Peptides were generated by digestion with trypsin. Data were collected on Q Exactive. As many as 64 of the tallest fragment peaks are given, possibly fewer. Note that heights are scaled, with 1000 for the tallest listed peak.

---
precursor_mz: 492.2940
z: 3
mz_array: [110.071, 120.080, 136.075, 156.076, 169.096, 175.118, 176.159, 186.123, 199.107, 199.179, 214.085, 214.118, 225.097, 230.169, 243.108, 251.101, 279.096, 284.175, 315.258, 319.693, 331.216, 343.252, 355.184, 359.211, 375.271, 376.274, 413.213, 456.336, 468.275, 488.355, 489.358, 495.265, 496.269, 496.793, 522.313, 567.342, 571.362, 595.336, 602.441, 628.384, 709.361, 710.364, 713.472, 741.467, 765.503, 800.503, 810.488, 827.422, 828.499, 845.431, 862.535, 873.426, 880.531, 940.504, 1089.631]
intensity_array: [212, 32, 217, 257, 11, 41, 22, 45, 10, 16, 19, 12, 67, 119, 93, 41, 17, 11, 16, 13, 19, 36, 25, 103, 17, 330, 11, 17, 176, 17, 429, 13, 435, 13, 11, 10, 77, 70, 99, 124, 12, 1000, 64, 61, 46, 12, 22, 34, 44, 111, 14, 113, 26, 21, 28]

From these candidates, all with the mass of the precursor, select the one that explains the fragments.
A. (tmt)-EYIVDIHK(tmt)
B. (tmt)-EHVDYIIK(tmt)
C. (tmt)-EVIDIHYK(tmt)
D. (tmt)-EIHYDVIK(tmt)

The answer is B.

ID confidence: near certain
Annotation: immonium H = 110.07 | immonium Y = 136.08 | whole tag = 230.17 | int DY-CO = 251.10 | int DY = 279.10 | a1 = 331.22 | b1 = 359.21 | y1 = 376.27 | a2 = 468.28 | y2 = 489.36 | b2 = 496.27 | a3 = 567.34 | b3 = 595.34 | y3 = 602.44 | b4 = 710.36 | y4 = 765.50 | a5 = 845.43 | b5 = 873.43 | y5 = 880.53